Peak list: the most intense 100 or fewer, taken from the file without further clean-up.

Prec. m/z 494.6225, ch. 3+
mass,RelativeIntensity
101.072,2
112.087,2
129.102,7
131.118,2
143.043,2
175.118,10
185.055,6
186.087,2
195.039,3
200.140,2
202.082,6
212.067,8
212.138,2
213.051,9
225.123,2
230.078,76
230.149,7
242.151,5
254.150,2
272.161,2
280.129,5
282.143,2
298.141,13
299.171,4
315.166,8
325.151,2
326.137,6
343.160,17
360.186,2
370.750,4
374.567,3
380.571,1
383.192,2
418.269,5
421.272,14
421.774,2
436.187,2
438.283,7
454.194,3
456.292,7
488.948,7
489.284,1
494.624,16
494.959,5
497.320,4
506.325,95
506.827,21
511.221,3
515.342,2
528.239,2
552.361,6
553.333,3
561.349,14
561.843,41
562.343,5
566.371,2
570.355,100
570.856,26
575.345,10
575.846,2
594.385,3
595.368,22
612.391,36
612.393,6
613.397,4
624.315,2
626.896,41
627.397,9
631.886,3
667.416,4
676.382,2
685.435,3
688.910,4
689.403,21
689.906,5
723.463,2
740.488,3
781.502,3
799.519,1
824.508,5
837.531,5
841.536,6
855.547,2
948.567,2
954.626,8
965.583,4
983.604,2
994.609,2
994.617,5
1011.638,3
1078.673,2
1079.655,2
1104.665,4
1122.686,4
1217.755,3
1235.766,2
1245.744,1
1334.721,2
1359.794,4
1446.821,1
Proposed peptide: DNIQGITKPAIRR (50%) / DNIQGLTKPAIRR (50%)
I/L variants: identical fragment masses.
Marked peaks (top candidate): y(1) +R 175.118 | y(4) +AIR 515.342 | y(5) +P 612.393 | y(6) +K 740.488 | y(6)++ 370.750 | y(7) +T 841.536 | y(7)++ 421.272 | y(8) +I 954.626 | y(9) +G 1011.638 | y(9)++ 506.325 | y(10)++ +Q 570.355 | y(10)+++ 380.571 | y(11)++ +I 626.896 | y(11)+++ 418.269 | b(2) +DN 230.078 | b(3) +I 343.160 | b(5) +QG 528.239 | y(5)-NH3 595.368 | y(6)-NH3 723.463 | y(7)-NH3 824.508 | y(9)-NH3 994.617 | y(9)-H2O++ 497.320 | y(10)-NH3 1122.686 | y(10)-H2O++ 561.349 | y(10)-NH3++ 561.843 | y(11)-NH3 1235.766 | b(2)-H2O 212.067 | b(2)-NH3 213.051 | b(3)-H2O 325.151 | b(3)-NH3 326.137 | b(4)-NH3 454.194 | b(5)-NH3 511.221 | a(2) 202.082 | a(3) 315.166 | parent-NH3+++ 488.948 | parent+++ 494.624 | internal QG 186.087 | internal TK-H2O 212.138 | internal TK 230.149 | internal IQ 242.151 | internal GIT-H2O 254.150 | internal GIT 272.161 | internal IQG 299.171 | internal PAIR 438.283 | immonium Q 101.072 | immonium R-NH3 112.087 | y(7)++ M+1 421.774 | parent-NH3+++ M+1 489.284 | parent+++ M+1 494.959 | y(9)++ M+1 506.827 | y(10)-NH3++ M+1 562.343 | y(10)++ M+1 570.856 | y(5) M+1 613.397 | y(11)++ M+1 627.397

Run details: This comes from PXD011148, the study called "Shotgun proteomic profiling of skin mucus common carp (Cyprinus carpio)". Derived from Cyprinus carpio. Sample conditions: material: skin mucus; treatment: Ichthyophthirius multifiliis exposure by cohabitation; time: 9 days post-exposure; group: exposed 9 days. Protease used: trypsin. Mass spectrometer: TripleTOF 5600.